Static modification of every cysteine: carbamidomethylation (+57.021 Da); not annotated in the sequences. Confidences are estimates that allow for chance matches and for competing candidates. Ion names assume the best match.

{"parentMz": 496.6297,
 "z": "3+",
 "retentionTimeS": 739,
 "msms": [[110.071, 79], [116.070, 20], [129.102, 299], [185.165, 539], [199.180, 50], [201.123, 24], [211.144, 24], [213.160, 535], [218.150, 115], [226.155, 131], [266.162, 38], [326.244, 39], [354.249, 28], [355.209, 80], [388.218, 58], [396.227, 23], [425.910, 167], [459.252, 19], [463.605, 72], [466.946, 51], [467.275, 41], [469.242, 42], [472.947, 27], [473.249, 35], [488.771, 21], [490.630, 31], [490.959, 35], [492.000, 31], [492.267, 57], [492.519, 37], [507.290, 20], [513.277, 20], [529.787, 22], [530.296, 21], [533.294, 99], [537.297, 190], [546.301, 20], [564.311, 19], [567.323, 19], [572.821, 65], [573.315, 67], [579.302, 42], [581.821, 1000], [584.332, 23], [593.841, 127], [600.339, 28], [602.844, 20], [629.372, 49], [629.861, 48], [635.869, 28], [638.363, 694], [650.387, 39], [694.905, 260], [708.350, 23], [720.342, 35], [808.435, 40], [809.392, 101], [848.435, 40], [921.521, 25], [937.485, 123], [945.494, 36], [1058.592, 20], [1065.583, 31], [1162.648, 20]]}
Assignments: y2 +KA 218.150, y3 +H 355.209, y4 +H 492.267, y5 +S 579.302, y6 +E 708.350, y7 +T 809.392, y8 +K 937.485, y8^2+ 469.242, y9 +K 1065.583, y9^2+ 533.294, y10^2+ +P 581.821, y10^3+ 388.218, y11^2+ +L 638.363, y11^3+ 425.910, y12^2+ +L 694.905, y12^3+ 463.605, b2 +VL 213.160, b3 +L 326.244, b11^2+ 635.869, y2-NH3 201.123, y10-H2O^2+ 572.821, a2 185.165, parent-H2O^3+ 490.630, internal LP 211.144, internal PK 226.155, internal HK 266.162, internal PKK 354.249, immonium H 110.071
Proposed sequence: VLLPKKTESHHKA, near certain, 99%
Modifications: none | Calculated mass: 1486.8620 Da | Intensity explained: 73% | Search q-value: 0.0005 | Precursor neutral mass: 1486.867 Da | Order not shown by the fragments: K12-A13

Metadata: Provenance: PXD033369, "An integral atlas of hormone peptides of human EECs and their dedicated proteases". Species: Homo sapiens. Lysates: urea lysis, methanol/chloroform peptide extraction; supernatants acidified. Reduction/alkylation, Oasis HLB SPE. Nano-LC C18 (Poroshell 50 cm), 95 min gradient, Orbitrap Exploris 480 DDA, stepped HCD. The peptides were measured without protease digestion. The instrument in this experiment was Orbitrap Exploris 480.